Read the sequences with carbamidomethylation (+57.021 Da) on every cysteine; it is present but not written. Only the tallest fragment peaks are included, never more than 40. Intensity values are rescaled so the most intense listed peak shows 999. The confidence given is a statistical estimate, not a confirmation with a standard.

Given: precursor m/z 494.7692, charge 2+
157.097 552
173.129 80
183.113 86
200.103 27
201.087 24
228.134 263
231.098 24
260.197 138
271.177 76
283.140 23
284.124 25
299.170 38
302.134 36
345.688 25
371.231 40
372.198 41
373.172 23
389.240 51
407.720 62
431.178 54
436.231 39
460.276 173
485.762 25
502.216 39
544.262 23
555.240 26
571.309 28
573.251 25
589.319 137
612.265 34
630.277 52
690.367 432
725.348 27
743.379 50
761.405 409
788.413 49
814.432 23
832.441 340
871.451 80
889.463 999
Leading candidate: VGAATEAELK [0.99]
PTMs: none; Precursor neutral mass: 987.524 Da
Explained peaks: 157.097: b2 | 200.103: internal-GAA | 201.087: internal-EA | 228.134: b3 | 231.098: internal-TE | 260.197: y2 | 271.177: a4 | 284.124: internal-ATE-H2O | 299.170: b4 | 302.134: internal-ATE | 345.688: y6^2 | 371.231: y3-H2O | 372.198: y7-H2O^2 | 373.172: internal-AATE | 389.240: y3 | 407.720: y8-H2O^2 | 431.178: internal-TEAE | 436.231: y9-H2O^2 | 460.276: y4 | 485.762: precursor-H2O^2 | 571.309: y5-H2O | 589.319: y5 | 690.367: y6 | 761.405: y7 | 814.432: y8-H2O | 832.441: y8 | 871.451: y9-H2O | 889.463: y9

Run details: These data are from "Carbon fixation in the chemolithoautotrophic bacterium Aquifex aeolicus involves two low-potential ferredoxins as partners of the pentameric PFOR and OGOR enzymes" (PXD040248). Sample from Aquifex aeolicus. Recorded for this sample: strain: VF5; material: cells; medium: SME mineral medium with H2/CO2 and thiosulfate; time: late exponential phase; extract: soluble fraction. The proteins underwent trypsin digestion. Acquisition details: instrument Q Exactive, fragmentation HCD.